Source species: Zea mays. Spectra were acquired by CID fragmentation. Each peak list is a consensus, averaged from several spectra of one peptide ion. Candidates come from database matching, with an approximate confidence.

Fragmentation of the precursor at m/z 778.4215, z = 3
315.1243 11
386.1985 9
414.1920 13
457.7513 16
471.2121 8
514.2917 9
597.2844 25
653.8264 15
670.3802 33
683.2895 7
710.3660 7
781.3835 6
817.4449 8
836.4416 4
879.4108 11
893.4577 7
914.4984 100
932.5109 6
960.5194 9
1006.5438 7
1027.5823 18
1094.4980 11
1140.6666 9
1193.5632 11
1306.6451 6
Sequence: AENVGPDPVSQVLLPFPNIQAK (0.99)
Mods: none
Calculated mass: 2332.2427 Da
Share of listed intensity explained: 79%
Cleavages seen: 11 of 21
Peak identities:
b3	315.1243
a4	386.1985
b4	414.1920
y8^2+	457.7513
b5	471.2121
y9^2+	514.2917
y6	670.3802
b7	683.2895
y7	817.4449
b9	879.4108
y8	914.4984
y18^2+	960.5194
y9	1027.5823
b11	1094.4980
y10	1140.6666
b12	1193.5632
b13	1306.6451